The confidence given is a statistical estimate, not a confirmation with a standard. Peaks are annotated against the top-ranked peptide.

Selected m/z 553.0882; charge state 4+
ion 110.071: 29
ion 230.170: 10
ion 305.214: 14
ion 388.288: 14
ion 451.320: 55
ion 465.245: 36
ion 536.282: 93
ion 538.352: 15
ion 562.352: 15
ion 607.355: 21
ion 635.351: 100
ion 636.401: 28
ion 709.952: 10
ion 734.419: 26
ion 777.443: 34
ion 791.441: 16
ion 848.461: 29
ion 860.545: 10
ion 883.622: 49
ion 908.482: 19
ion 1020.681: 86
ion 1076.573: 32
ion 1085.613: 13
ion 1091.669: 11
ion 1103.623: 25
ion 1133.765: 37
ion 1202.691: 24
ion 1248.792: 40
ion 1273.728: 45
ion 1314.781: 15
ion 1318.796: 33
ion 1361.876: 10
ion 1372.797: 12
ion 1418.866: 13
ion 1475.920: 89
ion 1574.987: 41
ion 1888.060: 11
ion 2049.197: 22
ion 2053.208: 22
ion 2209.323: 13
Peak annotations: 451.320 = y1 +K(+304.21), 883.622 = y2 +K(+304.21), 1020.681 = y3 +H, 1133.765 = y4 +I, 1248.792 = y5 +D, 1361.876 = y6 +L, 709.952 = y7(2+) +G, 1475.920 = y8 +G, 1574.987 = y9 +V, 465.245 = b1 +(+304.21)-C(+57.02), 536.282 = b2 +A, 635.351 = b3 +V, 734.419 = b4 +V, 791.441 = b5 +G, 848.461 = b6 +G, 1076.573 = b8 +LD, 607.355 = a3, 2209.323 = p, 110.071 = imm H, 305.214 = whole tag
Top hit: (+304.21)-C(+57.02)AVVGGLDIHK(+304.21)K(+304.21)
Confidence in the match: very high
Alternatives: n/a
Mods: a TMTpro tag on the N-terminus, carbamidomethylation on C1, a TMTpro tag on K11 and a TMTpro tag on K12
Bond coverage: 11 of 11
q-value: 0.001
From protein: Calcineurin subunit B type 1 (Ppp3r1, P63100)
Protein positions: 154-165
Residues whose order the peaks leave open: none

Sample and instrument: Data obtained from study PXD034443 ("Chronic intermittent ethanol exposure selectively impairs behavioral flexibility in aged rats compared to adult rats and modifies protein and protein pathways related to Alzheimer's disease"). Sample: Rattus norvegicus. Sample details: material: hippocampus; time: young adult (8 weeks old at start); tmt mix: ethanol gavage and water gavage rats; fraction: 14. The digest was prepared with trypsin. The mass spectrometer was Q Exactive HF.